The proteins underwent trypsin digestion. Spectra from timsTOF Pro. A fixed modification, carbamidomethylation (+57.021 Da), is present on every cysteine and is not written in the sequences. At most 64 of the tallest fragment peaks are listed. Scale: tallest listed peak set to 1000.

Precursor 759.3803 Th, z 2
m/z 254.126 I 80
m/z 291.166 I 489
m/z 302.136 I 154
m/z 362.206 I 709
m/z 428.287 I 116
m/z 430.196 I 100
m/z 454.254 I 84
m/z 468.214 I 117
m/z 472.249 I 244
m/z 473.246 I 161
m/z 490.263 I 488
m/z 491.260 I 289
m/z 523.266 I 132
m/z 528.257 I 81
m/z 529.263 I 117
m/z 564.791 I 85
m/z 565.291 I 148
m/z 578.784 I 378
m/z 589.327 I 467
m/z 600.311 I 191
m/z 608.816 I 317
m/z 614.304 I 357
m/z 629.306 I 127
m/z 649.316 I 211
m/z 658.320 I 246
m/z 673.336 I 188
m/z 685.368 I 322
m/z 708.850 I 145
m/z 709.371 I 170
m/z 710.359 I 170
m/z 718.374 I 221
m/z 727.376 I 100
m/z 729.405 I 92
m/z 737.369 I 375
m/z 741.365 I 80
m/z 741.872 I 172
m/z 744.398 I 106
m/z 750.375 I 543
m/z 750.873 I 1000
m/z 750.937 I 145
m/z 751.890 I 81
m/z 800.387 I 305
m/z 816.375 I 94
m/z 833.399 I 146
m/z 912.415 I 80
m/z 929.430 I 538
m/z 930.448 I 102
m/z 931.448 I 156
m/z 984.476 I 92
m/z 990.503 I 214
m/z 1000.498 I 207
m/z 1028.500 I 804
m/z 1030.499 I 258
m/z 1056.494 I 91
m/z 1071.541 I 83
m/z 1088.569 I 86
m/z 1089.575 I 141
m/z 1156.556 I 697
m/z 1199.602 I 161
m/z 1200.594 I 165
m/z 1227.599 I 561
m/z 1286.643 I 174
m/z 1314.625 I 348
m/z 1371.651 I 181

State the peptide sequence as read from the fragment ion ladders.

Precursor m/z 759.3803, charge 2+, neutral mass 1516.746 Da.

Series: y; read from: C-terminus; start: water plus a proton (19.018):
y(n) 291.166: +272.148 = residues not identified by this step
y(n) 362.206: +71.040 = A
y(n) 490.263: +128.057 = Q
y(n) 589.327: +99.064 = V
y(n) 718.374: +129.047 = E
y(n) 833.399: +115.025 = D
y(n) 1088.569: +255.170 = a mass that would fit R + V
Going from the last y ion to the whole peptide (MH+): 429.18 = residues not identified by this step

b ions read from the N-terminal end; the starting point is a proton (1.007):
b(n) 302.136: +301.129 = residues not identified by this step
b(n) 430.196: +128.060 = Q
b(n) 529.263: +99.067 = V
b(n) 685.368: +156.105 = R
b(n) 800.387: +115.019 = D
b(n) 929.430: +129.043 = E
b(n) 1028.500: +99.070 = V
b(n) 1156.556: +128.056 = Q
b(n) 1227.599: +71.043 = A
b(n) 1314.625: +87.026 = S
b(n) 1371.651: +57.026 = G
Difference between MH+ less water and the last b ion: 128.09 = K

These steps get as far as {301.129}QVRDEVQASGK, leaving the gaps open.

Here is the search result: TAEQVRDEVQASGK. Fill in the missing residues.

301.129: TAE, 301.127 by calculation
Whole peptide: calculated 1516.748 Da, measured 1516.746.

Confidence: 0.99
Peaks accounted for: 291.166 -> y3, 362.206 -> y4, 490.263 -> y5, 589.327 -> y6, 718.374 -> y7, 833.399 -> y8, 1088.569 -> y10, 608.816 -> y11²⁺, 673.336 -> y12²⁺, 708.850 -> y13²⁺, 302.136 -> b3, 430.196 -> b4, 529.263 -> b5, 685.368 -> b6, 800.387 -> b7, 929.430 -> b8, 1028.500 -> b9, 1156.556 -> b10, 578.784 -> b10²⁺, 1227.599 -> b11, 614.304 -> b11²⁺, 1314.625 -> b12, 1371.651 -> b13, 472.249 -> y5-H2O, 816.375 -> y8-NH3, 1071.541 -> y10-NH3, 1199.602 -> y11-NH3, 600.311 -> y11-NH3²⁺, 912.415 -> b8-NH3, 649.316 -> b12-NH3²⁺, 1286.643 -> a12, 750.375 -> parent-H2O²⁺, 750.873 -> parent-NH3²⁺